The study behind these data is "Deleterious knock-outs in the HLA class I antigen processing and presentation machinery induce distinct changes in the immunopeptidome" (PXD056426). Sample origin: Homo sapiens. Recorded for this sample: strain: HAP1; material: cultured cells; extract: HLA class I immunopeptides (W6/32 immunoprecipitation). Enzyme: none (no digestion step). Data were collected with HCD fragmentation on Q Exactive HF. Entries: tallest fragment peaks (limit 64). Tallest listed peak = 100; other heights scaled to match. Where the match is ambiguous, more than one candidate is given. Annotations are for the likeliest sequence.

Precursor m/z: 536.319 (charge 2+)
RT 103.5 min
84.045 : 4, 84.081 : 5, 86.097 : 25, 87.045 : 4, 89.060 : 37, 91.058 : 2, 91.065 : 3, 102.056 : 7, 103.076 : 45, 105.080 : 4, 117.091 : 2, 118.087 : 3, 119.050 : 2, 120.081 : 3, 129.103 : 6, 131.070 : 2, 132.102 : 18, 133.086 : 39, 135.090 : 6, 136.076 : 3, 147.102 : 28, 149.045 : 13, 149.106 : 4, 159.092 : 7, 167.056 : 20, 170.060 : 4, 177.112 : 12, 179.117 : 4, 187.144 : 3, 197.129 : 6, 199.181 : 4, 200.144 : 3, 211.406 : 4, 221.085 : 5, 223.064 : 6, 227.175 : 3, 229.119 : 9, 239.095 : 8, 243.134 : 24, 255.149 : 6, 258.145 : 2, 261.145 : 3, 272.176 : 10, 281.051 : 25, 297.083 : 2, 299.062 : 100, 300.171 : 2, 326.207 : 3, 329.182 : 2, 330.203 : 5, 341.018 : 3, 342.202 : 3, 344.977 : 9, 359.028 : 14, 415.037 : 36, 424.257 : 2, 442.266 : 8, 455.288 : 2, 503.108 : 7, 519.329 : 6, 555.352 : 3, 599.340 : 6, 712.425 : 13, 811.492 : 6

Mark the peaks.
132.102: y1; 261.145: y2; 258.145: b2; 599.340: b5; 300.171: b5++; 712.425: b6; 811.492: b7; 243.134: y2-H2O; 342.202: y3-H2O; 455.288: y4-H2O; 84.045: Imm-E-H2O; 84.081: Imm-K-NH3; 86.097: Imm-L/I; 102.056: Imm-E

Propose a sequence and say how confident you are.
  KEVLEIVEL, 0.99

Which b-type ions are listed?
b2, b5, b6 and b7.

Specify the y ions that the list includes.
y1 and y2.